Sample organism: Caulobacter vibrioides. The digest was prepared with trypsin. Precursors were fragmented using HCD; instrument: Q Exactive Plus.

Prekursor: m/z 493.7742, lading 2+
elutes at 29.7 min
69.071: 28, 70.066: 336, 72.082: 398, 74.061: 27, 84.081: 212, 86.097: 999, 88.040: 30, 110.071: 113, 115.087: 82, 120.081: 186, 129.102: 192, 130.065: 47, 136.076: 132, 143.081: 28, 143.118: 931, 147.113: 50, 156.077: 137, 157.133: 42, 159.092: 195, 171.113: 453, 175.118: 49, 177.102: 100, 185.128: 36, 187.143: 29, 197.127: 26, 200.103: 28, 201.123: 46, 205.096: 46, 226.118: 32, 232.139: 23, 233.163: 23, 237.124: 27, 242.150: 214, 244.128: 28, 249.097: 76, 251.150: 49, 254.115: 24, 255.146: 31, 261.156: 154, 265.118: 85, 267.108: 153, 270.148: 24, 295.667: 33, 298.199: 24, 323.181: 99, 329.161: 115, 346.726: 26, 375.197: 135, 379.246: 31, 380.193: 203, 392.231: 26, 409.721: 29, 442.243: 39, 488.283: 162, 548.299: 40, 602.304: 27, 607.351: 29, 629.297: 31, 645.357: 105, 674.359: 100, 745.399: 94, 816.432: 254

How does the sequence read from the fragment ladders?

Charge 2+ and m/z 493.7742 put the neutral mass of the precursor at 985.534 Da.

From the C-terminus, the y series, with water plus one proton (19.018) as its origin:
y1 147.113: +128.095 = K
y2 261.156: +114.043 = N
y3 375.197: +114.041 = N
y4 488.283: +113.086 = L/I
y5 674.359: +186.076 = W
y6 745.399: +71.040 = A
y7 816.432: +71.033 = A
Between the last y ion and the whole peptide (MH+): 170.11 = a gap that may be A + V, or G + L/I (this step gives no order)

b series, read from the N-terminus, starting from a proton (1.007):
b2 171.113: +170.106 = a gap that may be A + V, or G + L/I (this step gives no order)
b3 242.150: +71.037 = A

What the steps support is <170.106>AAWLNNK; they leave the rest open. Each L may be isoleucine.

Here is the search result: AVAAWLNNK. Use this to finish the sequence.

170.106: AV, 170.106 by calculation
Peptide mass: 985.535 Da (calculated).

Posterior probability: 99%
Fragment assignments:
72.082: V immonium
84.081: K-NH3 immonium
86.097: L/I immonium
115.087: int(AA-CO)
129.102: y1-H2O
143.081: int(AA)
143.118: a2
147.113: y1
159.092: W immonium
171.113: b2
242.150: b3
244.128: y2-NH3
261.156: y2
329.161: int(AAW)
375.197: y3
442.243: int(AAWL)
488.283: y4
674.359: y5
745.399: y6
816.432: y7